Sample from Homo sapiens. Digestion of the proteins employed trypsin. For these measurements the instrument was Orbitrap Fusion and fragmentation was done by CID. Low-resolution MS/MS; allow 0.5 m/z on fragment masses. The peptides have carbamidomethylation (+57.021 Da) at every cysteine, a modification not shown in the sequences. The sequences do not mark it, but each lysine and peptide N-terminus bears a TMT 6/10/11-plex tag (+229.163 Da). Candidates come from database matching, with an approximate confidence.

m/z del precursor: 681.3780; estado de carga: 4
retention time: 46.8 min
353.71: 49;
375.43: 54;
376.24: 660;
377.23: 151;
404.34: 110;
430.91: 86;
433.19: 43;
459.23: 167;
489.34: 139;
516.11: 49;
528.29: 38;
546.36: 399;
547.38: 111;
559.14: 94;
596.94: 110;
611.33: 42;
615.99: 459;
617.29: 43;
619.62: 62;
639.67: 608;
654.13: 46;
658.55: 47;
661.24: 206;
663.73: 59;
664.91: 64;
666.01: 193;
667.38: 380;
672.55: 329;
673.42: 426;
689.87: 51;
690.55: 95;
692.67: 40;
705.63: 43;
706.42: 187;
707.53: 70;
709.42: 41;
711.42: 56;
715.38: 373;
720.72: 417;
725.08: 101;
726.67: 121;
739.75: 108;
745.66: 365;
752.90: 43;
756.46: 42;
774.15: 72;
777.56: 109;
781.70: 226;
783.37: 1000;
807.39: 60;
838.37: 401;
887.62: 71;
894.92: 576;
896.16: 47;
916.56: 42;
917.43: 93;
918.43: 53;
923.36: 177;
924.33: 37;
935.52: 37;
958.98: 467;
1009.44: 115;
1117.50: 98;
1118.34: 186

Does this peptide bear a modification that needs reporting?
Yes; oxidation on M3.

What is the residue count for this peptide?
A total of 21 residues.

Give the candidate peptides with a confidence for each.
{"TVM(ox)VGDRLDTDILLGATCGLK": 0.99}

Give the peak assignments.
376.24 y1; 894.92 b14 2+; 958.98 b16 2+; 838.37 b13 2+; 546.36 y3; 667.38 b10 2+; 715.38 b5-H2O; 745.66 y12 2+; 781.70 b12 2+; 706.42 y4; 923.36 b15 2+; 377.23 y1 13C; 489.34 y2; 1009.44 b17 2+; 547.38 y3 13C; 404.34 y5 2+; 725.08 b11 2+; 1117.50 b8 or b19 2+; 917.43 y7-H2O; 707.53 y4 13C; 807.39 y5; 918.43 y7-H2O 13C; 353.71 y4 2+; 528.29 y3-H2O; 935.52 y7

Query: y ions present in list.
y1, y2, y3, y4, y5, y7 and y12.

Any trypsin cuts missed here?
Missed cleavages: 1; C-terminal to R7.

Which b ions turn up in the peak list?
b10, b11, b12, b13, b14, b15, b16 and b17.